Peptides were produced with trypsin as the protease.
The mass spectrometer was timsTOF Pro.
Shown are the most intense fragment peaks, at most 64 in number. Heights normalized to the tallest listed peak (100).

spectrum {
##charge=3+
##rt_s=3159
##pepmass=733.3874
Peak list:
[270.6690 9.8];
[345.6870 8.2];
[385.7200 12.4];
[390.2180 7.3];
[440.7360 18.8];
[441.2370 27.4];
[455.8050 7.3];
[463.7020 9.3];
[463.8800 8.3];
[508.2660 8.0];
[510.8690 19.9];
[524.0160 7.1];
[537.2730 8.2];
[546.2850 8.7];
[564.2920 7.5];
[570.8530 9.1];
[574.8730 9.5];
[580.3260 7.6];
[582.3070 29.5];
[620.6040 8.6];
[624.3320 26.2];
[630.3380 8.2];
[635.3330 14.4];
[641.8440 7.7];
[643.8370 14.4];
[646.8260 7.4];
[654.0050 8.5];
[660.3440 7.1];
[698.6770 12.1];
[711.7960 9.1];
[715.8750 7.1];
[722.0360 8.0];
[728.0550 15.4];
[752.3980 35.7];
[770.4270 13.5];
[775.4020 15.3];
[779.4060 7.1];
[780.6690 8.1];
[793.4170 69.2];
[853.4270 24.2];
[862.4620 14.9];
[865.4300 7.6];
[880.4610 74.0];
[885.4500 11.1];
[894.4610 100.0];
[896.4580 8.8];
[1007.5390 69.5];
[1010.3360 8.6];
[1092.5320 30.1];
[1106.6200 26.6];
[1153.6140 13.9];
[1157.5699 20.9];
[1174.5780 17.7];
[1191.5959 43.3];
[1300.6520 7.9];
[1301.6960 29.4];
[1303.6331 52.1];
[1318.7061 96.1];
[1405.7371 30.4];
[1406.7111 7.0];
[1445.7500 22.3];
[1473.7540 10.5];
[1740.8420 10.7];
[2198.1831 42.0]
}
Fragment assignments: 793.4170: y(7), 894.4610: y(8) +T, 1007.5390: y(9) +L, 1106.6200: y(10) +V, 1318.7061: y(12) +PD, 752.3980: b(7), 880.4610: b(8) +Q, 440.7360: b(8)++, 1092.5320: b(10) +PD, 1191.5959: b(11) +V, 1405.7371: b(13) +LT, 775.4020: y(7)-H2O, 1301.6960: y(12)-NH3, 779.4060: y(14)-NH3++, 862.4620: b(8)-H2O, 1174.5780: b(11)-NH3, 643.8370: b(12)-H2O++, 1445.7500: b(14)-NH3
Peptide: TPRAPTQQPDVLTGQNFSLK (strong, 90%)
Formula: C96H156N28O31 | Backbone bonds with an ion: 6 of 19 | Cleavage: one end was not made by the enzyme